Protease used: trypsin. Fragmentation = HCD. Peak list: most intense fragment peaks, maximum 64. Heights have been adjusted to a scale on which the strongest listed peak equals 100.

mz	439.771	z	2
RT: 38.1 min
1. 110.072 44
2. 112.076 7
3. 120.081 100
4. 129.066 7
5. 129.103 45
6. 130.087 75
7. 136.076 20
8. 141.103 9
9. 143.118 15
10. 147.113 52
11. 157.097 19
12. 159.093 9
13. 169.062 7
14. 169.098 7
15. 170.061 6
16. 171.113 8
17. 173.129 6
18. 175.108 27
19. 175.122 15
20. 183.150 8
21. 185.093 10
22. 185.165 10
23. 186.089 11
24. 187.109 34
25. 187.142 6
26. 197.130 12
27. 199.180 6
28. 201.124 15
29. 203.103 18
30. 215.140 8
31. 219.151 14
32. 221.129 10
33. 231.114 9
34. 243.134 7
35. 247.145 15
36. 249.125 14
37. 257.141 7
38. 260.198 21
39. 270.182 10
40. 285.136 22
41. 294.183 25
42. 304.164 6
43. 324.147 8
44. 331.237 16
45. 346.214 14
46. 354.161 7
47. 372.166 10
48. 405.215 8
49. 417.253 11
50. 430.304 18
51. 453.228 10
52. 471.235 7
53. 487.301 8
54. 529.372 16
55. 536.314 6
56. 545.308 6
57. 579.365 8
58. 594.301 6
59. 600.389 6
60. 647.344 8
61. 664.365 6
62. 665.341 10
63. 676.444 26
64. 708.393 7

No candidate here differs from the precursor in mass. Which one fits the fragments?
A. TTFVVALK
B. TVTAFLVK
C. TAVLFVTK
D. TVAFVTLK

Candidate A. b and y ion matches: 7 for A, 2 for B, 1 for C and 3 for D.

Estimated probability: 99%
Matched peaks: imm(F) = 120.08, y1-18 = 129.10, y1-17 = 130.09, y1 = 147.11, a2 = 175.11, b2-18 = 185.09, b2 = 203.10, y2 = 260.20, int. VVA = 270.18, y3 = 331.24, int. FVV = 346.21, int. FVVA = 417.25, y4 = 430.30, y5 = 529.37, y6 = 676.44